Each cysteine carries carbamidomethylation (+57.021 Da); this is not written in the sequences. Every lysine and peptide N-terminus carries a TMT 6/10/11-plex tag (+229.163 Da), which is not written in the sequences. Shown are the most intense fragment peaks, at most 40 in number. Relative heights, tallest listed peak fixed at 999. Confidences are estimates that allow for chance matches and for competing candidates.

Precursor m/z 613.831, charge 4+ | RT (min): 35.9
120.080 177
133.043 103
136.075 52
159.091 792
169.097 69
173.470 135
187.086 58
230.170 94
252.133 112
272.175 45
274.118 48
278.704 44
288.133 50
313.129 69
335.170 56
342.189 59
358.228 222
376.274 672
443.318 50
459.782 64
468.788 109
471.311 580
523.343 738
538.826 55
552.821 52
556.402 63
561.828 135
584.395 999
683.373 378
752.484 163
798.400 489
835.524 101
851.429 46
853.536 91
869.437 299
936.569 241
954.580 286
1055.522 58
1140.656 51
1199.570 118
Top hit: QLIPATTWLGSWAN(deam)CFK [99%]
Modifications: deamidation on N14
Explained intensity: 87%
Backbone bonds with an ion: 14 of 16
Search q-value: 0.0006
Protein match: Putative transporter protein (CTHT_0019260, G0S312)
Position in protein: 397-413
Species: Chaetomium thermophilum
Neutral mass: 2451.295 Da
Order not fixed by the main ion series: P4-A5, G10-S11
Fragment ions:
120.080 177 F immonium
133.043 103 C(cam) immonium
136.075 52 ?
159.091 792 W immonium
169.097 69 internal-PA
173.470 135 ?
187.086 58 ?
230.170 94 tag ion
252.133 112 ?
272.175 45 ?
274.118 48 internal-SW
278.704 44 ?
288.133 50 internal-TW
313.129 69 ?
335.170 56 ?
342.189 59 y3²⁺
358.228 222 b1
376.274 672 y1
443.318 50 a2
459.782 64 ?
468.788 109 ?
471.311 580 b2
523.343 738 y2
538.826 55 ?
552.821 52 ?
556.402 63 a3
561.828 135 ?
584.395 999 b3
683.373 378 y3
752.484 163 b5
798.400 489 y4
835.524 101 b6-H2O
851.429 46 ?
853.536 91 b6
869.437 299 y5
936.569 241 b7-H2O
954.580 286 b7
1055.522 58 y6
1140.656 51 b8
1199.570 118 y8

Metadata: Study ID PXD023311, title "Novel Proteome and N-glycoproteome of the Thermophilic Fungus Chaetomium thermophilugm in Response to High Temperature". Organism: Thermochaetoides thermophila. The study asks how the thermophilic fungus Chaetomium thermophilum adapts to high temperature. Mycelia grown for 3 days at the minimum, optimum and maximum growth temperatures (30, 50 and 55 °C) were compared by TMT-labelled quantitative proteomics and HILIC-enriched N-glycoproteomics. Experimental condition: strain: CGMCC 3.17990; material: mycelium; medium: CCM medium; time: 3 days growth; temperature: 30, 50 and 55 °C mixed in one TMT set; fraction: 10. The proteins underwent trypsin digestion. Instrument: Q Exactive Plus, HCD.